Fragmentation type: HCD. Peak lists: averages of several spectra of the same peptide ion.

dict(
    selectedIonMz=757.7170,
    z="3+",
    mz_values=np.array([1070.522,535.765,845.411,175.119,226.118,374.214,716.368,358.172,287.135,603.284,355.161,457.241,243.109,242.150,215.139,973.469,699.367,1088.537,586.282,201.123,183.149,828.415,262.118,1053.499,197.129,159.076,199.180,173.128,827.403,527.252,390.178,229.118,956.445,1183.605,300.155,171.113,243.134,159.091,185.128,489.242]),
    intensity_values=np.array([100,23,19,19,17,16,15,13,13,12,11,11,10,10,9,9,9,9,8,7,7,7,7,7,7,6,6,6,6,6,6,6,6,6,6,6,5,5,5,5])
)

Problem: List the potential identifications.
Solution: TGQAVELFNQLPQELNDAQR, 99%

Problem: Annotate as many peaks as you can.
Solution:
159.076 b2
171.113 int. AV
175.119 y1
201.123 int. VE-CO
215.139 int. EL-CO
226.118 int. PQ
229.118 int. VE
242.150 int. QL
243.109 int. NQ
243.134 int. EL
262.118 int. FN
287.135 b3
300.155 int. AVE
355.161 int. PQE
358.172 b4
374.214 y3
390.178 int. FNQ
457.241 b5
489.242 y4
527.252 y9-NH3++
535.765 y9++
586.282 b6
603.284 y5
699.367 b7
716.368 y6
827.403 y7-H2O
845.411 y7
956.445 y8-NH3
973.469 y8
1053.499 y9-NH3
1070.522 y9
1088.537 b10
1183.605 y10

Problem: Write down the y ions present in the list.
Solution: y1, y3, y4, y5, y6, y7, y8, y9 and y10.

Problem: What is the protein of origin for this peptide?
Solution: Penicillin-binding protein activator LpoA (lpoA, P45464), residues 79 to 98.

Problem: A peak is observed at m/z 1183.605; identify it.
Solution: m/z 1183.605 is y10: the last 10 residues (LPQELNDAQR), charge 1+.

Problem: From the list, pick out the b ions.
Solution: b2, b3, b4, b5, b6, b7 and b10.